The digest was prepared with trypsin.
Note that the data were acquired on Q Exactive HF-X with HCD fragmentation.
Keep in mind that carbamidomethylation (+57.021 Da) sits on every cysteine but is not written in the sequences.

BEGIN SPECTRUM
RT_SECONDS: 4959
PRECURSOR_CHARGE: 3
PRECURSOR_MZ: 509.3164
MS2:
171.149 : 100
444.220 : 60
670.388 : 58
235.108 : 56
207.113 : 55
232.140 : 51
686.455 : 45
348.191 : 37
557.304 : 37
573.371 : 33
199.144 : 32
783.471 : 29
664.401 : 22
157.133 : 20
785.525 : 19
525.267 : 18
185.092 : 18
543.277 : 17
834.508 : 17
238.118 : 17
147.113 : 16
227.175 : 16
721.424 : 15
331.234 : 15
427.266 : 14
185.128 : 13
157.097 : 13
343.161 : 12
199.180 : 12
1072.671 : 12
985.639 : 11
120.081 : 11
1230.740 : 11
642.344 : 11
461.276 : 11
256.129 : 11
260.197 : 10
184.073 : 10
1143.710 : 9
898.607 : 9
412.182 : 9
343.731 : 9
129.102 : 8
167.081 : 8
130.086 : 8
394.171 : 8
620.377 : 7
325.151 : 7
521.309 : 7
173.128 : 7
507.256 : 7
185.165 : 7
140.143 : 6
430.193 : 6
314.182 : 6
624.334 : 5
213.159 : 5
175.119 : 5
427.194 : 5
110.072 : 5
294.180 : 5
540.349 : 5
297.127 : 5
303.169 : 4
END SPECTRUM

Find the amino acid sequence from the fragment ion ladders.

The precursor at m/z 509.3164 with charge 3+ has a neutral mass of 1524.927 Da.

y ions, from the C-terminus, starting at water plus a proton (19.018):
y1 147.113: +128.095 = K
y2 260.197: +113.084 = L/I
y3 331.234: +71.037 = A
y ion 573.371: +242.137 = a gap that fits E + L/I, or K + N (order open)
y ion 686.455: +113.084 = L/I
y ion 785.525: +99.070 = V
y ion 898.607: +113.082 = L/I
y ion 985.639: +87.032 = S
y ion 1072.671: +87.032 = S
y ion 1143.710: +71.039 = A
y ion 1230.740: +87.030 = S
From the final y ion to the whole peptide (MH+): 295.19 = a stretch of undetermined residues

So far the sequence reads <295.19>SASSLVL<242.137>ALK, with masses in place of the unread parts. Mass does not tell L from I, so L stands for either.

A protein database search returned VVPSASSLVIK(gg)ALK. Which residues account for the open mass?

295.19 Da is VVP, whose residues add up to 295.190.
242.137 Da is K(gg), whose residues add up to 242.138.
The whole peptide comes to 1524.924 Da, against 1524.927 measured.

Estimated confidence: confident, 99%
Explained peaks:
129.102,y1-H2O
130.086,y1-NH3
147.113,y1
171.149,a2
199.144,b2
238.118,int(PSA-H2O)
256.129,int(PSA)
260.197,y2
331.234,y3
343.161,int(PSAS)
343.731,y5++
427.266,int(IK(gg)A)
430.193,int(PSASS)
540.349,int(IK(gg)AL)
543.277,int(PSASSL)
573.371,y4
664.401,y12++
686.455,y5
785.525,y6
898.607,y7
985.639,y8
1072.671,y9
1143.710,y10
1230.740,y11